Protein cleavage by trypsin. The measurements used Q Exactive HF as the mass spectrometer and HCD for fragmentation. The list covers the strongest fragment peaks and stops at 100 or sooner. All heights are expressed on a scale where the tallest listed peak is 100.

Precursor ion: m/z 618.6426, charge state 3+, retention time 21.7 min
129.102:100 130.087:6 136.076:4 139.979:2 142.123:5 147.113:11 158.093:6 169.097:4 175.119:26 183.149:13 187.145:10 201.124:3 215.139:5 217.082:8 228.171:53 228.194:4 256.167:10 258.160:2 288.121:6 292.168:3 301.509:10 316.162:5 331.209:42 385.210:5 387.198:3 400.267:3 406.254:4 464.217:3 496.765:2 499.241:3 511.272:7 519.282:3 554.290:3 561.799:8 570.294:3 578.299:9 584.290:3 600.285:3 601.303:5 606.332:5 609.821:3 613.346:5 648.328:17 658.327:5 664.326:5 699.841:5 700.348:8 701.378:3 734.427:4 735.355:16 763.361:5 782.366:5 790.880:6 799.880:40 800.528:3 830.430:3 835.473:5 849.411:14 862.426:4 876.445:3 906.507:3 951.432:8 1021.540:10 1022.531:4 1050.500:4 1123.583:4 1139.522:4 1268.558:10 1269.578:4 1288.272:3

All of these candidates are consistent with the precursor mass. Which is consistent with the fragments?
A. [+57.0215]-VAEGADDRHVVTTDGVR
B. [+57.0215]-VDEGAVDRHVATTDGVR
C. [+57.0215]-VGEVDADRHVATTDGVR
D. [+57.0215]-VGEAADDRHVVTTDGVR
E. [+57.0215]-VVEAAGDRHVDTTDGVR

Answer: E
Number of matched b and y ions: 5 for A, 5 for B, 5 for C, 5 for D and 14 for E.

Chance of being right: 85%
Peak identities: a1 129.102, y1-NH3 158.093, y1 175.119, int. DT 217.082, a2 228.171, b2 256.167, y6-NH3(2+) 316.162, y3 331.209, b3 385.210, y10(2+) 578.299, y6 648.328, y12(2+) 664.326, y13(2+) 699.841, y13(2+) iso1 700.348, y14(2+) 735.355, y7 763.361, b15-NH3(2+) 782.366, b15(2+) 790.880, y15(2+) 799.880, y16(2+) 849.411, y8 862.426